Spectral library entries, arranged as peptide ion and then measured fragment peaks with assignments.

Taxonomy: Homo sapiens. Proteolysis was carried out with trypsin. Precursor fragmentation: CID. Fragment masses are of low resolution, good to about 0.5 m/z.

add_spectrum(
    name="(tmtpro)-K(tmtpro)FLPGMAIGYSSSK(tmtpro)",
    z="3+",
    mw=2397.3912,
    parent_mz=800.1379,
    msms=[
    (451.33,26,"y1"),
    (499.53,34,"b3++"),
    (538.37,20,"y2"),
    (625.41,25,"y3"),
    (641.93,26,"b6++"),
    (662.40,23),
    (677.63,87,"b7++"),
    (678.51,29),
    (701.53,17,"y11++"),
    (712.45,41,"y4"),
    (713.44,18,"y4 13C"),
    (720.19,16),
    (734.10,100,"b8++"),
    (735.02,20),
    (762.34,48,"b9++"),
    (763.11,40),
    (767.24,16),
    (777.73,28),
    (778.72,23),
    (788.10,25),
    (843.92,28,"b10++"),
    (844.73,40),
    (845.70,40),
    (875.48,18,"y5"),
    (876.69,18),
    (887.72,34,"b11++"),
    (932.54,53,"y6"),
    (933.59,24,"y6 13C"),
    (974.74,17,"b13++"),
    (997.69,16,"b3"),
    (1012.73,22),
    (1013.94,28),
    (1118.93,17),
    (1119.91,44),
    (1120.89,52),
    (1121.83,52),
    (1122.83,58),
    (1123.75,17),
    (1164.71,19),
    (1442.80,19)
]
)
Posterior probability: 99%